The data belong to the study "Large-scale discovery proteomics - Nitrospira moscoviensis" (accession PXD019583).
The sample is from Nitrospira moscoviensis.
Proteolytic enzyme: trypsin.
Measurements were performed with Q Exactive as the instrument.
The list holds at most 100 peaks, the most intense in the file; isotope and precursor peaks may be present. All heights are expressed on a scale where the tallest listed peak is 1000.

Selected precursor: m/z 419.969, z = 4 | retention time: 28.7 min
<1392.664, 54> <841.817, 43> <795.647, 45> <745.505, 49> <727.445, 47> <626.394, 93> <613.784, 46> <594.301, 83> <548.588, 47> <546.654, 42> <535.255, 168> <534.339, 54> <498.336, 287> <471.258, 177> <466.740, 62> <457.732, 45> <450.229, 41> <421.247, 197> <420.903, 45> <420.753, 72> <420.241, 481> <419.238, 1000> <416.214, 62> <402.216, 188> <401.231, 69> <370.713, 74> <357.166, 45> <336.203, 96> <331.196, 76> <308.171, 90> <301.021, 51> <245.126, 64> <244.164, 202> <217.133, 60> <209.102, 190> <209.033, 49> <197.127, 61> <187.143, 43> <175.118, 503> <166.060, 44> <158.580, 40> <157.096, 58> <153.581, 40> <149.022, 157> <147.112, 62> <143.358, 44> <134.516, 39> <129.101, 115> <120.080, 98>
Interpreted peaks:
147.112	y1
244.164	y2
331.196	y3
535.255	y5
209.102	b2
308.171	b3
534.339	b5
336.203	b6^2+
416.214	b7^2+
466.740	b8^2+
129.101	y1-H2O
157.096	y3-H2O^2+
457.732	b8-H2O^2+
Hits:
1. AHVLIHC(+57.02)TPIGM(+15.99)SPK 99%
Formula: C73H121N21O20S2 | Calculated monoisotopic mass: 1675.8538 Da | Matched intensity: 22% | Bond coverage: 10 of 14 | Protein match: Shikimate dehydrogenase (NADP(+)) (aroE, A0A0K2G7A2) | Species: Nitrospira moscoviensis | Observed mass: 1675.847 Da | Order not fixed by the main ion series: A1-H2, P9-I10, G11-M12